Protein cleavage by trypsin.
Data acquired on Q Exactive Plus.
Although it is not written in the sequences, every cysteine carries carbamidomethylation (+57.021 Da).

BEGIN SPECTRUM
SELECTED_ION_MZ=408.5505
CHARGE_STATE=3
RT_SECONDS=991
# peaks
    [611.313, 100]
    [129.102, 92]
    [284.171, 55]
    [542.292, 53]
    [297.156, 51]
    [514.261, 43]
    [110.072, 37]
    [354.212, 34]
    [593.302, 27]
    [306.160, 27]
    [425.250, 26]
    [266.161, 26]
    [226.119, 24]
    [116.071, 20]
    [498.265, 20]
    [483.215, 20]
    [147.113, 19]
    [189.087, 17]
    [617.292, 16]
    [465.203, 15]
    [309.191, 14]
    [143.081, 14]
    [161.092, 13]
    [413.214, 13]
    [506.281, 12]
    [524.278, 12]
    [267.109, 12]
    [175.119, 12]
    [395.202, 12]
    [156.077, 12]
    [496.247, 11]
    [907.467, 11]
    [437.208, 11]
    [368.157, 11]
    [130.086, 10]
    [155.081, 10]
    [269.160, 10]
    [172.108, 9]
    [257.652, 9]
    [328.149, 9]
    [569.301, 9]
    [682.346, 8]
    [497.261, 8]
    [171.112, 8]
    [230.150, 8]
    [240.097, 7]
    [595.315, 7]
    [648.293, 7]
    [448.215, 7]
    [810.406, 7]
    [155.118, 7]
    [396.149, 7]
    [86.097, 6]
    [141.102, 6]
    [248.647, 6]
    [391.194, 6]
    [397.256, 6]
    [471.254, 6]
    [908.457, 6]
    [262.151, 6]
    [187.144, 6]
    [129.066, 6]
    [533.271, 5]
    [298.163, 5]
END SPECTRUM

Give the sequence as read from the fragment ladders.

The 3+ precursor ion, m/z 408.5505, has neutral mass 1222.630 Da.

With water plus a proton (19.018) as the starting point, the y ladder from the C-terminus reads:
y1 147.113: +128.095 = K
y2 284.171: +137.058 = H
y3 413.214: +129.043 = E
y4 514.261: +101.047 = T
y5 611.313: +97.052 = P
y6 682.346: +71.033 = A
y? 810.406: +128.060 = a gap consistent with Q, or A + G
y? 907.467: +97.061 = P
Going from the last y ion to the whole peptide (MH+): 316.17 = a gap that this step does not resolve

We read the b series from the N-terminus, starting from a proton (1.007):
b2 189.087: +188.080 = a gap consistent with G + M, or S + T
b? 471.254: +282.167 = a gap that this step does not resolve
b? 542.292: +71.038 = A

Between the cleavages of b 189.087 and y 907.467, by the precursor mass: 128.09 = K
Between the cleavages of b 471.254 and y 810.406, by the precursor mass: 57.02 = G

From these steps alone: <gap 188.080>KPGAAPTEHK.

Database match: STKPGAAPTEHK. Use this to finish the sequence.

188.080 = ST (calculated 188.080)
Total: 1222.631 Da calculated, 1222.630 Da from the precursor.

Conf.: secure
Identified fragments: imm(H) 110.072, internal GA 129.066, y1-H2O 129.102, y1-NH3 130.086, internal AA 143.081, y1 147.113, internal PG 155.081, a2 161.092, b2 189.087, internal PGA 226.119, internal TK 230.150, y2-H2O 266.161, internal EH 267.109, y2 284.171, y5-H2O++ 297.156, b7-H2O++ 298.163, y5++ 306.160, internal PTE 328.149, internal KPGA 354.212, internal TEH 368.157, y3-H2O 395.202, y3 413.214, b5 471.254, y4-H2O 496.247, y4 514.261, b6-H2O 524.278, b6 542.292, y5-H2O 593.302, b7-H2O 595.315, y5 611.313, y6 682.346, y8 810.406, y9 907.467